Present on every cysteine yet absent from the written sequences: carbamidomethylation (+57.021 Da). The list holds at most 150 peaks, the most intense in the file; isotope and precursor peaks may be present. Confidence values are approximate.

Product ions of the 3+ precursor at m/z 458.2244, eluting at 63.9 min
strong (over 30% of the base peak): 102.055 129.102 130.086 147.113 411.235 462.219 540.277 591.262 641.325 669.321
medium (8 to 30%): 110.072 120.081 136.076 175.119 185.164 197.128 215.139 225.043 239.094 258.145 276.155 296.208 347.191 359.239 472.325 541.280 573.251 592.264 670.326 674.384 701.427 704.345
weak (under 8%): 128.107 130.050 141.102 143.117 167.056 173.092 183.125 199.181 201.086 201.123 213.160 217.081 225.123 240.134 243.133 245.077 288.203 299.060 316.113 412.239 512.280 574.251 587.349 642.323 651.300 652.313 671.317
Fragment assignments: 147.11 y_1, 276.16 y_2, 347.19 y_3, 462.22 y_4, 591.26 y_5, 704.35 y_6, 183.13 b_1, 296.21 b_2, 411.24 b_3, 540.28 b_4, 669.32 b_5, 129.10 y_1-18, 130.09 y_1-17, 258.15 y_2-18, 573.25 y_5-18, 512.28 a_4, 641.33 a_5, 173.09 internal AE-28, 201.09 internal AE, 215.14 internal EL-28, 217.08 internal DE-28, 225.12 internal EL-18, 243.13 internal EL, 245.08 internal DE, 316.11 internal EDA, 102.06 immonium E, 412.24 b_3 iso1, 541.28 b_4 iso1, 574.25 y_5-18 iso1, 592.26 y_5 iso1, 642.32 a_5 iso1, 670.33 b_5 iso1
Top hit: (+26)-RLDEELEDAEK
Reliability: 0.85
Also possible: nothing close
Calculated monoisotopic mass: 1371.6518 Da
Error: -0.3 ppm
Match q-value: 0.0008
Protein match: 26S proteasome non-ATPase regulatory subunit 6 (PSMD6, Q15008)
Protein's organism: Homo sapiens
Observed mass: 1371.651 Da

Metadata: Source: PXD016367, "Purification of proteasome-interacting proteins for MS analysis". Taxonomy: Homo sapiens. Sample details: strain: HCT116; material: cells; genotype: PSMD6-EGFP-3xFLAG knock-in (homozygous); treatment: formaldehyde cross-linking 0.2%; extract: anti-FLAG pull-down, FLAG peptide elution. Digested with trypsin. Recorded with HCD fragmentation (instrument: Q Exactive).